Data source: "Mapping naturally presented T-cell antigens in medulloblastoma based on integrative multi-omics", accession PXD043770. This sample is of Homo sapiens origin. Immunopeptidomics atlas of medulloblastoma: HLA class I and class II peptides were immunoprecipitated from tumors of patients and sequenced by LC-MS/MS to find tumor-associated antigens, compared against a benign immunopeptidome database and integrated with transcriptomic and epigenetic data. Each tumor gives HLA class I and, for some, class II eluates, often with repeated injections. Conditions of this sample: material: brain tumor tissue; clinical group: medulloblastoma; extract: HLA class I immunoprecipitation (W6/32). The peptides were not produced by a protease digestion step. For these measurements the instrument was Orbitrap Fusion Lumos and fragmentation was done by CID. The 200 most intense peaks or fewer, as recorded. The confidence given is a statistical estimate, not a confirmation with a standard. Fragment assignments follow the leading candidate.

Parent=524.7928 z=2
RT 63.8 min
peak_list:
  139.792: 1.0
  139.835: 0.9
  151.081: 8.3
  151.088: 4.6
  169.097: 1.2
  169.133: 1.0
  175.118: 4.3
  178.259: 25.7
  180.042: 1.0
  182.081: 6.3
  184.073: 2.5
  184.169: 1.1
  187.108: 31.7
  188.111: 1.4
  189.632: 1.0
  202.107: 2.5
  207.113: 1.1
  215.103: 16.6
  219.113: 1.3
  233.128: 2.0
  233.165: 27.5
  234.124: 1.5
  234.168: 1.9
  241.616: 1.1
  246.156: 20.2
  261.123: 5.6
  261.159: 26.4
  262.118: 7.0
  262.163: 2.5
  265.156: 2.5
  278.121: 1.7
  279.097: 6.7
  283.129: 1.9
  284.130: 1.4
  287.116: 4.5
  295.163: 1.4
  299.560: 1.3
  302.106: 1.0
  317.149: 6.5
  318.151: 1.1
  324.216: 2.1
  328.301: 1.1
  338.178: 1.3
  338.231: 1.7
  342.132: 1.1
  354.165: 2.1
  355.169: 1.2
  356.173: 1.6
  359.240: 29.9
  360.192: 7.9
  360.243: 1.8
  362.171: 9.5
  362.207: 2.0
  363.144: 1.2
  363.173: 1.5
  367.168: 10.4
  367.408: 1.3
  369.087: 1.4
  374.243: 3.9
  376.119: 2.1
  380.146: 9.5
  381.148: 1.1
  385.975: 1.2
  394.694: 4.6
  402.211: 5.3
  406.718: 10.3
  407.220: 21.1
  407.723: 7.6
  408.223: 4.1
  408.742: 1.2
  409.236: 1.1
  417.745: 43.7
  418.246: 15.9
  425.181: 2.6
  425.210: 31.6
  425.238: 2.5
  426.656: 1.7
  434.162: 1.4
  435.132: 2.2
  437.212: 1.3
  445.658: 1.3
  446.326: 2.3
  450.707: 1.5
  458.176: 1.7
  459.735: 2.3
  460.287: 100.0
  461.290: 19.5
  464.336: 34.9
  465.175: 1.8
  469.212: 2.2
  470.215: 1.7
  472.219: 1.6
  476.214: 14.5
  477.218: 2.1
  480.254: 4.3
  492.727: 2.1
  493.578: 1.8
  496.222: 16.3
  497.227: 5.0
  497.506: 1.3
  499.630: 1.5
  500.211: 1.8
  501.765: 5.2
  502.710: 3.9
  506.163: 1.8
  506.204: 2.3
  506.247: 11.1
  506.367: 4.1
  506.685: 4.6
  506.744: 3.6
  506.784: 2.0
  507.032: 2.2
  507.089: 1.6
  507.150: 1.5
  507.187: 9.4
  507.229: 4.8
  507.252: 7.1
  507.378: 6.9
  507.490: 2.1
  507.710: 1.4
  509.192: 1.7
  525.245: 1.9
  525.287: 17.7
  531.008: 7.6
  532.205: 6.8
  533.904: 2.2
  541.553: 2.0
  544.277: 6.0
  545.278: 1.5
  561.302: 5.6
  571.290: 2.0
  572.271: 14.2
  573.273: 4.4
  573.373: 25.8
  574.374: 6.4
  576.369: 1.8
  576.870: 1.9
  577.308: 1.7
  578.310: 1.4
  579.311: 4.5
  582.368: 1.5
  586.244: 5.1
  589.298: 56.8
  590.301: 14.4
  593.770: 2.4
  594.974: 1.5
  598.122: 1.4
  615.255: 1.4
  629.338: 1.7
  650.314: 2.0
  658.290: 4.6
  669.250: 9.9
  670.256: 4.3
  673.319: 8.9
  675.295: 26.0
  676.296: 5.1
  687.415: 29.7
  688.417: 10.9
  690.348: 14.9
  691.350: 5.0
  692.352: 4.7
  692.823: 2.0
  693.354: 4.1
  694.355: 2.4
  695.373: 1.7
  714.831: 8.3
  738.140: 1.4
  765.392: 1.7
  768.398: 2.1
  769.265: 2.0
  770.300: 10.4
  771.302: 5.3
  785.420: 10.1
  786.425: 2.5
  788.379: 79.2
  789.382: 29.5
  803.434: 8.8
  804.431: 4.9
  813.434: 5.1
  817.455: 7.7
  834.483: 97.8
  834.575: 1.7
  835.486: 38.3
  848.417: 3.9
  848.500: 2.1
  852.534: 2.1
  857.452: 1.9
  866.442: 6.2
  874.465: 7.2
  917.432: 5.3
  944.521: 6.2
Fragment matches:
- y1, 175.118
- a2, 187.108
- a2 isotope, 188.111
- b2, 215.103
- internal FN-CO, 234.124
- y2, 246.156
- internal FN, 262.118
- y3, 359.240
- y3 isotope, 360.243
- b3, 362.171
- b3 isotope, 363.173
- y7-H2O^2+, 408.742
- y7-NH3^2+, 409.236
- y7^2+, 417.745
- y7^2+ isotope, 418.246
- y4, 460.287
- y4 isotope, 461.290
- b4, 476.214
- b4 isotope, 477.218
- a5, 561.302
- b5-H2O, 571.290
- b5-NH3, 572.271
- b5-NH3 isotope, 573.273
- y5, 573.373
- y5 isotope, 574.374
- b5, 589.298
- b5 isotope, 590.301
- b6-NH3, 673.319
- y6, 687.415
- y6 isotope, 688.417
- b6, 690.348
- b6 isotope, 691.350
- b7-H2O, 785.420
- b7-H2O isotope, 786.425
- b7, 803.434
- b7 isotope, 804.431
- y7-NH3, 817.455
- y7, 834.483
- y7 isotope, 835.486
- b8, 874.465
Proposed peptide: DVFNITIAR (99%)
Modifications: none; Molecular formula: C47H77N13O14; Mass error: -0.2 ppm; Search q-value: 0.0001; Measured neutral mass: 1047.571 Da